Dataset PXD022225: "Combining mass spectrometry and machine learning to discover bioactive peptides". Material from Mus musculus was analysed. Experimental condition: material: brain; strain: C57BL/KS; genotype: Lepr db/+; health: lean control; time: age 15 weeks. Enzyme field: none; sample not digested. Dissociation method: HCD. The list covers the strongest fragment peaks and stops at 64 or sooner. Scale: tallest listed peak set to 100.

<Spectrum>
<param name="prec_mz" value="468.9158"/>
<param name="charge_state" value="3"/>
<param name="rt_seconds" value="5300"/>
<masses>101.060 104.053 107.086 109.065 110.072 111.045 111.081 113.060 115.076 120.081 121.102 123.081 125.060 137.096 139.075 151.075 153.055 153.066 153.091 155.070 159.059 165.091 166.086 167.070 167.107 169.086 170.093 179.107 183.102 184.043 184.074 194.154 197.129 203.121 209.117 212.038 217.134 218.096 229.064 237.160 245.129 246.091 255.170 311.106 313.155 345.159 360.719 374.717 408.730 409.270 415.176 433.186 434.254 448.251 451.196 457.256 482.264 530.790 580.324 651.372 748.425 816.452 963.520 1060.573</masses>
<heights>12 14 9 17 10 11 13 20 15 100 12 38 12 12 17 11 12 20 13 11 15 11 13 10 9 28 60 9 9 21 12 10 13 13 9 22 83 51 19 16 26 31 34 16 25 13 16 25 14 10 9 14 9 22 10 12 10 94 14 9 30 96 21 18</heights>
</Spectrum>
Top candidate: NMVPFPRLHFF
Posterior probability: 99%
Calculated mass: 1403.7172 Da | Precursor mass error: +5.9 ppm | Bond coverage: 6 of 10 | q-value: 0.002 | Residues the ladder does not order: N1-M2, P6-H9
Interpreted peaks: y1 = 166.086, y2 = 313.155, y6 = 816.452, y6(2+) = 408.730, y7 = 963.520, y7(2+) = 482.264, y8 = 1060.573, y8(2+) = 530.790, y9(2+) = 580.324, b2 = 246.091, b3 = 345.159, b2-17 = 229.064, a2 = 218.096, int(PRLHF) = 651.372, int(PFPRLH) = 748.425, immonium M = 104.053, immonium H = 110.072, immonium F = 120.081